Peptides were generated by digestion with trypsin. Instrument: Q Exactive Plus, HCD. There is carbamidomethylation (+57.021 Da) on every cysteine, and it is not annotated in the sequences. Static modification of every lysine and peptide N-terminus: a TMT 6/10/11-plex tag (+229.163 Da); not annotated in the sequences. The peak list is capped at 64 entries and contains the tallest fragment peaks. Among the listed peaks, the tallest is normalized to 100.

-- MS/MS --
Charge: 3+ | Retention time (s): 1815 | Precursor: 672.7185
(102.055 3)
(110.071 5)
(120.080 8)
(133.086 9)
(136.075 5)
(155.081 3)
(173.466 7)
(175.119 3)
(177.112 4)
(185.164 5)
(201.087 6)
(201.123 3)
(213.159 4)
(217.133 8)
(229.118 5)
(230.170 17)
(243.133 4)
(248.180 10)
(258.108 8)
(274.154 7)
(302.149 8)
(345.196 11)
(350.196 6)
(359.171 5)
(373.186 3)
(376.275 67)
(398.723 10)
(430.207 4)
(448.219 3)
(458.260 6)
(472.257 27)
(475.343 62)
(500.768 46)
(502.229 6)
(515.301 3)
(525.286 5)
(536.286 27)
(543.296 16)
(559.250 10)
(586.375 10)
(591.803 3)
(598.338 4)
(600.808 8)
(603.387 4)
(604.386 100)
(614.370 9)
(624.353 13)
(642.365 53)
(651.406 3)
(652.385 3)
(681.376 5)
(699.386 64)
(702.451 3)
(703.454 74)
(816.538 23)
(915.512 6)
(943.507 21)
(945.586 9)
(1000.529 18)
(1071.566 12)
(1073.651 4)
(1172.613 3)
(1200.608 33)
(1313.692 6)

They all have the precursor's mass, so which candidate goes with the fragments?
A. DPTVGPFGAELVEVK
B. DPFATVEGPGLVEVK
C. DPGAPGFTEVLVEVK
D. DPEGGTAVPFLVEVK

Choice A (DPTVGPFGAELVEVK). Matched b and y ions: 15 for A, 8 for B, 8 for C and 8 for D.

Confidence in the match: 99%
Fragment assignments:
Imm-E	102.06
Imm-F	120.08
internal GP	155.08
internal LV-28	185.16
internal AE	201.09
internal TV	201.12
internal LV	213.16
internal VE	229.12
whole tag	230.17
internal EL	243.13
internal GAE	258.11
internal GPF	302.15
b1	345.20
internal GPFG	359.17
internal PFGA	373.19
y1	376.28
y2	475.34
internal PFGAE	502.23
a3	515.30
b3-18	525.29
b3	543.30
y3-18	586.38
y3	604.39
a4	614.37
b4-18	624.35
b4	642.37
b5-18	681.38
b5	699.39
y4	703.45
y5	816.54
a7	915.51
b7	943.51
y6	945.59
b8	1000.53
b9	1071.57
a10	1172.61
b10	1200.61
b11	1313.69